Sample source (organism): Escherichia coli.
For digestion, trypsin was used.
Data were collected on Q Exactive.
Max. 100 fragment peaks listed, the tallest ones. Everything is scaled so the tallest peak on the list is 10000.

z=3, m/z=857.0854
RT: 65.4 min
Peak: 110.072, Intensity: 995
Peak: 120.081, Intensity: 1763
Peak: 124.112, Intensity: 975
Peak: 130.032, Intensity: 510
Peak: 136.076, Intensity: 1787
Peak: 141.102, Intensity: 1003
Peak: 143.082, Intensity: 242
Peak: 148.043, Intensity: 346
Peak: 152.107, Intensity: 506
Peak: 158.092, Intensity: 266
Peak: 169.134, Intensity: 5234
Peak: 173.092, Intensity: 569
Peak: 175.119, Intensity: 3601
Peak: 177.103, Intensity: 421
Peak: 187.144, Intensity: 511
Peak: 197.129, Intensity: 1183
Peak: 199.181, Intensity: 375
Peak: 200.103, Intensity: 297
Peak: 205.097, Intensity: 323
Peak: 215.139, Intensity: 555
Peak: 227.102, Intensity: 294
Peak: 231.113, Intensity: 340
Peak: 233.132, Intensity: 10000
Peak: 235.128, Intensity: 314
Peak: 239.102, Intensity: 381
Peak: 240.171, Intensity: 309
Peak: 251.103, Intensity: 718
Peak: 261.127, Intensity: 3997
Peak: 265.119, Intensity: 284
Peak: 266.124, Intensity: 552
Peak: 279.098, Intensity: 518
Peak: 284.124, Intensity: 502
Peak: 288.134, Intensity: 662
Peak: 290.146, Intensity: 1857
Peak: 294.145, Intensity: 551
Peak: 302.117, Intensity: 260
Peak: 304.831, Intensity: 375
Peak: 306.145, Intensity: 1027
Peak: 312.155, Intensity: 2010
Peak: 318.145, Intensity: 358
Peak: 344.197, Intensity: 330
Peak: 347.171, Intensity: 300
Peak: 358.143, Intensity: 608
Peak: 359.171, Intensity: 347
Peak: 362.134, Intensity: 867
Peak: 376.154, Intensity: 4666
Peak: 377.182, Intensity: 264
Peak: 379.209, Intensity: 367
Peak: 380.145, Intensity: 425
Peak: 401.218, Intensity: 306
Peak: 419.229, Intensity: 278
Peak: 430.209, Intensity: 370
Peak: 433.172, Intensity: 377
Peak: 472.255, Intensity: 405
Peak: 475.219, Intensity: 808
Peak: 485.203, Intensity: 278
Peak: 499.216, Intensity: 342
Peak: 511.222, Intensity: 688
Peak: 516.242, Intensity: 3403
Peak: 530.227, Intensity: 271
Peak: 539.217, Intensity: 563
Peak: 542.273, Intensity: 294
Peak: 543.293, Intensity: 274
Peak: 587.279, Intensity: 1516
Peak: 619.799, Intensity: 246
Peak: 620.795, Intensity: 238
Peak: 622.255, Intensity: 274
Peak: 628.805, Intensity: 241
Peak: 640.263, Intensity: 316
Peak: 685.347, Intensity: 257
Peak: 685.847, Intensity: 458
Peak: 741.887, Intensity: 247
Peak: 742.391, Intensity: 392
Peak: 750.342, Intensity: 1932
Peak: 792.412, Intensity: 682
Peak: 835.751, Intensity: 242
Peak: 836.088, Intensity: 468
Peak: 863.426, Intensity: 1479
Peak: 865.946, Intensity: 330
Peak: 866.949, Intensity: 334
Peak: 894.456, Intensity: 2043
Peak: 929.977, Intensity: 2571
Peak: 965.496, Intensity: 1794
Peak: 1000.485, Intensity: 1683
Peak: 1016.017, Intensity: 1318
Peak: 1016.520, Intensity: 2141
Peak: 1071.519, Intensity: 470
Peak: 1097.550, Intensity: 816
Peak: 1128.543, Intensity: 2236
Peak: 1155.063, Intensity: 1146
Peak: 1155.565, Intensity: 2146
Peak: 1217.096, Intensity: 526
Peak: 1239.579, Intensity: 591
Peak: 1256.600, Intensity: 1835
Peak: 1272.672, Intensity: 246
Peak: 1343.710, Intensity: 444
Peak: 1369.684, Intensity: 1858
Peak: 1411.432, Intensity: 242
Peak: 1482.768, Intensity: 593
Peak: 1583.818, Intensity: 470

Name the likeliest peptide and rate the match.
M(ox)IDYTAAGFTLLQGAHLYAPEDR
Match probability: 99%

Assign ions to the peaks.
175.12 y1, 290.15 y2, 516.24 y4, 587.28 y5, 294.15 y5++, 750.34 y6, 863.43 y7, 1000.49 y8, 1071.52 y9, 1128.54 y10, 1256.60 y11, 628.81 y11++, 1369.68 y12, 685.35 y12++, 1482.77 y13, 741.89 y13++, 1583.82 y14, 792.41 y14++, 865.95 y15++, 894.46 y16++, 929.98 y17++, 965.50 y18++, 1016.02 y19++, 1097.55 y20++, 1155.06 y21++, 261.13 b2, 376.15 b3, 539.22 b4, 640.26 b5, 158.09 y1-NH3, 499.22 y4-NH3, 1239.58 y11-NH3, 619.80 y11-H2O++, 197.13 b2-CH4SO, 312.16 b3-CH4SO, 358.14 b3-H2O, 475.22 b4-CH4SO, 622.26 b5-H2O, 233.13 a2, 511.22 a4, 835.75 parent-CH4SO+++, 143.08 internal AA, 173.09 internal TA, 177.10 internal GF-CO, 187.14 internal TL-CO, 200.10 internal AAG, 205.10 internal GF, 215.14 internal TL, 227.10 internal PE, 251.10 internal DY-CO, 265.12 internal YT, 266.12 internal GAH, 279.10 internal DY, 288.13 internal GFT-H2O, 306.15 internal GFT, 347.17 internal AAGF, 362.13 internal DYT-H2O, 377.18 internal AGFT, 379.21 internal GAHL, 380.15 internal DYT, 419.23 internal GFTL, 110.07 H immonium, 120.08 F immonium, 136.08 Y immonium, 742.39 y13++ iso1, 836.09 parent-CH4SO+++ iso1, 1016.52 y19++ iso1, 1155.57 y21++ iso1